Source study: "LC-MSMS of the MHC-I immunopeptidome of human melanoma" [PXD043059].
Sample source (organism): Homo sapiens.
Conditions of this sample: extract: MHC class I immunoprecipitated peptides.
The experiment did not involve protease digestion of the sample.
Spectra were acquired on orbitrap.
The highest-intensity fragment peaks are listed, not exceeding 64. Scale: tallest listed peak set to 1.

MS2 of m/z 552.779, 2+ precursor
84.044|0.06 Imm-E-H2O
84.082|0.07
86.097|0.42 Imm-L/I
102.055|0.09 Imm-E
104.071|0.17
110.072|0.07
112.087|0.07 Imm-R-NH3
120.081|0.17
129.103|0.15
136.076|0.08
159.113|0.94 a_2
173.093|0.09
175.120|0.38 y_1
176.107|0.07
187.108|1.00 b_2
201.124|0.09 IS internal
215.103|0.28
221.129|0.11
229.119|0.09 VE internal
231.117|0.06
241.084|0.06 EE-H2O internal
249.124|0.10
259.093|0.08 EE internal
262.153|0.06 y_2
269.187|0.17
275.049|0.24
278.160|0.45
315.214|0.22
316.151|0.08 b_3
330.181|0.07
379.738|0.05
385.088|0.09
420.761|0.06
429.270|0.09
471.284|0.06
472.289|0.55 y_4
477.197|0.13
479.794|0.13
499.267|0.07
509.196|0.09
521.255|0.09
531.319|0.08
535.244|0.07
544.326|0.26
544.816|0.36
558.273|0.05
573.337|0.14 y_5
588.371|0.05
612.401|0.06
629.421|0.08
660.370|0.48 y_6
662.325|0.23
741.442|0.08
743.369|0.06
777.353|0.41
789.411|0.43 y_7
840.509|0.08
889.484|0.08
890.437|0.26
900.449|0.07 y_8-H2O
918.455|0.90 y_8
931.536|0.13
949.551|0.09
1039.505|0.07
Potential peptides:
1. SVEESTPISR, 0.99
Modifications: none
Elemental formula: C45H77N13O19
Share of listed intensity explained: 50%
Backbone bonds with an ion: 7 of 9
Source protein: Eukaryotic translation initiation factor 4 gamma 1 (EIF4G1, Q04637)